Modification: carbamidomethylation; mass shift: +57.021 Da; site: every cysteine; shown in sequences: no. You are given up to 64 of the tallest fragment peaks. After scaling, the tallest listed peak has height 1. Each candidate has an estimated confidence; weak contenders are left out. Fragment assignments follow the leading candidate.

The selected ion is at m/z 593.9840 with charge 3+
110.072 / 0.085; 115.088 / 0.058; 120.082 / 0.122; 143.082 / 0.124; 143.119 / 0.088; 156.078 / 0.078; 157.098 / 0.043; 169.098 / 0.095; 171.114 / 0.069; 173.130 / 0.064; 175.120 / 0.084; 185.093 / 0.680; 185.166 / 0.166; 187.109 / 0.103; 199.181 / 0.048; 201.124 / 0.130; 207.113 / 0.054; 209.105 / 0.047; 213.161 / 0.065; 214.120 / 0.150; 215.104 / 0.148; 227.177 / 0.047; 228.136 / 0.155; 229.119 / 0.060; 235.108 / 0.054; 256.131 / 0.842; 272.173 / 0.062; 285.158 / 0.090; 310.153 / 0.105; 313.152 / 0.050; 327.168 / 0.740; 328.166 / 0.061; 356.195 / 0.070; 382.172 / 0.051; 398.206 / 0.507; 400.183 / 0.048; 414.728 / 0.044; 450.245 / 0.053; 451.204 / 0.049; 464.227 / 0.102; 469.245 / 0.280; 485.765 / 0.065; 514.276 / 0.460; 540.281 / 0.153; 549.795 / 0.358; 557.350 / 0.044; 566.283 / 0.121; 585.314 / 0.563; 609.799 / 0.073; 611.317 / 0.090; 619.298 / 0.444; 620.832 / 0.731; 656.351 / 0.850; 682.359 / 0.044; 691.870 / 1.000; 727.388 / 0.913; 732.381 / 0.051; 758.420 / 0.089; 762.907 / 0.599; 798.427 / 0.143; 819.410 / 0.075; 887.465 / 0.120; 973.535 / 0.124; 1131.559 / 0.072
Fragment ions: y1 +R (175.12), y13(2+) (514.28), y14(2+) +A (549.80), y15(2+) +A (585.31), y16(2+) +A (620.83), y17(2+) +A (656.35), y18(2+) +A (691.87), y19(2+) +A (727.39), y20(2+) +A (762.91), y21(2+) +A (798.43), b2 +[+42.0106]-AA (185.09), b3 +A (256.13), b4 +A (327.17), b5 +A (398.21), b6 +A (469.25), b7 +A (540.28), b8 +A (611.32), b9 +A (682.36), a2 (157.10), a3 (228.14), internal AA-CO (115.09), internal AA (143.08), internal AAA (214.12), internal AAAA (285.16)
Peptide call: [+42.0106]-AAAAAAAAAAAAAALAAAAGGGR, probable
Modified residues: acetylation on the N-terminus
Monoisotopic mass: 1778.9387 Da
Precursor mass error: -4.8 ppm
Bond coverage: 10 of 22
Protein match: PH domain leucine-rich repeat-containing protein phosphatase 1 (PHLPP1, O60346)
Order not shown by the fragments: A1-A2, A11-G22

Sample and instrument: Source organism: Homo sapiens. The sample: method: Q Exactive, LC-MS/MS. Note that fragmentation was by HCD.